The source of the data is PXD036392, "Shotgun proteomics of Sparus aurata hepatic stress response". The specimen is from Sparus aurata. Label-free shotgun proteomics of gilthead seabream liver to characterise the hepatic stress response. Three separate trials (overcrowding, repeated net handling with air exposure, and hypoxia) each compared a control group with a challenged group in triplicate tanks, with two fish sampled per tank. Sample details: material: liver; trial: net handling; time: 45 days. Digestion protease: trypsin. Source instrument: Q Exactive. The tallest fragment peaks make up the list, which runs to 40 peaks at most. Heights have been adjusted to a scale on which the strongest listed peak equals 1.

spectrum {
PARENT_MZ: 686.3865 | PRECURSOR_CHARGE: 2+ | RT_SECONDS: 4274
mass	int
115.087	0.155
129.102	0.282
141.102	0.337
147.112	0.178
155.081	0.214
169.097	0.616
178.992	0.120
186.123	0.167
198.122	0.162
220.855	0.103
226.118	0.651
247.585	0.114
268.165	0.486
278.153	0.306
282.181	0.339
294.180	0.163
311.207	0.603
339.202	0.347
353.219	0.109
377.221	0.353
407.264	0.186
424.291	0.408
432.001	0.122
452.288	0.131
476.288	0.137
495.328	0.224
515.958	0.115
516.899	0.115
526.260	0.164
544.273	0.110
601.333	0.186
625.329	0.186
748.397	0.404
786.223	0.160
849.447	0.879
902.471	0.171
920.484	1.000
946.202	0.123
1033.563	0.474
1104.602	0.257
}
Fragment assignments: 147.112 (y1), 278.153 (y2), 377.221 (y3), 476.288 (y4), 748.397 (y7), 849.447 (y8), 920.484 (y9), 1033.563 (y10), 1104.602 (y11), 601.333 (y12++), 268.165 (b3), 339.202 (b4), 452.288 (b5), 129.102 (y1-H2O), 902.471 (y9-H2O), 311.207 (a4), 424.291 (a5), 141.102 (int(PA-CO)), 155.081 (int(GP)), 169.097 (int(PA)), 226.118 (int(GPA)), 282.181 (int(PAL)), 353.219 (int(PALA))
Leading candidate: LGPALATGNTVVMK
Confidence: 99%
Other contenders: none
Modified residues: none | Chemical formula: C60H106N16O18S | Calculated mass: 1370.7592 Da | Backbone bonds with an ion: 10 of 13 | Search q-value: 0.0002 | Stretches of unproven order: L1-G2, G8-T10